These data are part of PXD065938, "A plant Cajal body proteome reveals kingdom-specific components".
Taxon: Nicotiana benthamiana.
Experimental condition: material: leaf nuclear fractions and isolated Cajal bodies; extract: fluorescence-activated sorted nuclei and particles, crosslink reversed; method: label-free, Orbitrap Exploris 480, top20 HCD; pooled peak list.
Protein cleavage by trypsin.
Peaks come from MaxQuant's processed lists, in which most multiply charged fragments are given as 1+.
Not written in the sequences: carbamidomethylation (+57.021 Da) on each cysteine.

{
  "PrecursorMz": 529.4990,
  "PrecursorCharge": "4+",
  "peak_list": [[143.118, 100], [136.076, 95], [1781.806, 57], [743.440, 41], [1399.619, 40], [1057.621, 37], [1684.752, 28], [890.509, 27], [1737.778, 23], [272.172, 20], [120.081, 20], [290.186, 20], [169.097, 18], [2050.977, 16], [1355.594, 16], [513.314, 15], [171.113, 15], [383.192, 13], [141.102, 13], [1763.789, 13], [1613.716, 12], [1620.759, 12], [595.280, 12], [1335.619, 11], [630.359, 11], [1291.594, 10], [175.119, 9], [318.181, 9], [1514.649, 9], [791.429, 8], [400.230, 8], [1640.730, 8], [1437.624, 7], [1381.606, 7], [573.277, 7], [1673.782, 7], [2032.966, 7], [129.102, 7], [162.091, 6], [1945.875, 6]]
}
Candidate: GIYPAVDPLDSTSTM[Oxidation]LQPR plus a calcium ion in place of two protons (+37.947 Da), site not determined (0.90)
Precursor neutral mass: 2113.967 Da
Peaks accounted for: immonium Y (136.076) | PA-CO internal (141.102) | a2 (143.118) | PA internal (169.097) | b2 (171.113) | y1 (175.119) | y2 (272.172) | y3 (400.230) | y4 (513.314) | b14-H2O (1437.624) | y13 (1514.649) | y14 (1613.716) | y15-CH4SO (1620.759) | y15 (1684.752) | y16-H2O (1763.789) | y16 (1781.806)